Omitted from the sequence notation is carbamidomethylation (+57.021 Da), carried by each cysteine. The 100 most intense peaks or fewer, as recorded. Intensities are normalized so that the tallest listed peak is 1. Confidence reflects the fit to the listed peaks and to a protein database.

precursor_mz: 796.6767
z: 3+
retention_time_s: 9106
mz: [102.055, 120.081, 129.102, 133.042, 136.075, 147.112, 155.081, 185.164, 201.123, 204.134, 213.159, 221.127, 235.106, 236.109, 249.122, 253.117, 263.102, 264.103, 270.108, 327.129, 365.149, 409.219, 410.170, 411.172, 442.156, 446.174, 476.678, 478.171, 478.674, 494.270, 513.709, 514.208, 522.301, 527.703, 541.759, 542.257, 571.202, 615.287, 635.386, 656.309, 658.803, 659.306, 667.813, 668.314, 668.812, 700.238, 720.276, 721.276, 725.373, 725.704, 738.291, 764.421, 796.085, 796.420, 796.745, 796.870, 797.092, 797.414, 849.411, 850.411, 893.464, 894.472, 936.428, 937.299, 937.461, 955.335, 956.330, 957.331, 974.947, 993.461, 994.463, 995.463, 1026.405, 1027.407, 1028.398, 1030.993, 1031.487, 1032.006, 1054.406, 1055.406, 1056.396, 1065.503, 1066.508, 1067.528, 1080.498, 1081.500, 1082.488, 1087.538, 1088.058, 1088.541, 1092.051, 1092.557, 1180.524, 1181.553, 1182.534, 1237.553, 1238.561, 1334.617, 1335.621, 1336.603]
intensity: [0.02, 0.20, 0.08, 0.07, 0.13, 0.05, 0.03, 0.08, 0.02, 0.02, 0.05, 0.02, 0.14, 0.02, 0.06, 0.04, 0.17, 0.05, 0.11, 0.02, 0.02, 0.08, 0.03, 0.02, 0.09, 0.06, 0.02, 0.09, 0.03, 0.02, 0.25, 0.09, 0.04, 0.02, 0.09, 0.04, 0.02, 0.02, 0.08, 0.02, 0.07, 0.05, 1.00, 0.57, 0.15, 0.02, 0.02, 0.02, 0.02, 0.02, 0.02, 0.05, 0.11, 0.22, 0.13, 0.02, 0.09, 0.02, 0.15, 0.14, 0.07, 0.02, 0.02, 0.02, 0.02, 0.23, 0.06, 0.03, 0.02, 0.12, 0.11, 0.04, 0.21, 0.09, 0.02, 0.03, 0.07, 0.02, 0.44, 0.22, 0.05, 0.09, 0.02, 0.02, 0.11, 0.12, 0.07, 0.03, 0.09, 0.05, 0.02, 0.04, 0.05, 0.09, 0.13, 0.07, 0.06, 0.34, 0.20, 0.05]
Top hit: ECREYCGVPGDGDEELLRFS, probability 0.99
Elemental formula: C99H150N28O37S2 | Theoretical neutral mass: 2387.0158 Da | Mass error: -3.2 ppm | Matched intensity: 60% | Protein's organism: Homo sapiens | Observed mass: 2387.008 Da
Assignments: 253.117 [y2], 409.219 [y3], 522.301 [y4], 635.386 [y5], 764.421 [y6], 893.464 [y7], 1065.503 [y9], 1180.524 [y10], 1237.553 [y11], 1334.617 [y12], 667.813 [y12^2], 446.174 [b3], 738.291 [b5], 955.335 [b7], 478.171 [b7^2], 1054.406 [b8], 527.703 [b8^2], 235.106 [y2-H2O], 658.803 [y12-H2O^2], 720.276 [b5-H2O], 102.055 [a1], 1026.405 [a8], 155.081 [PG internal], 270.108 [PGD internal], 327.129 [PGDG internal], 442.156 [PGDGD internal], 120.081 [immonium F], 133.042 [immonium C(cam)], 136.075 [immonium Y], 236.109 [y2-H2O isotope], 478.674 [b7^2 isotope], 659.306 [y12-H2O^2 isotope], 668.314 [y12^2 isotope], 668.812 [y12^2 2nd isotope], 894.472 [y7 isotope], 956.330 [b7 isotope], 957.331 [b7 2nd isotope], 1027.407 [a8 isotope], 1055.406 [b8 isotope], 1066.508 [y9 isotope], 1238.561 [y11 isotope], 1335.621 [y12 isotope]

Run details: The sample was obtained from Homo sapiens. Recorded for this sample: material: colorectal tissue, microdissected cells (FFPE); clinical group: normal mucosa. The experiment used HCD for fragmentation.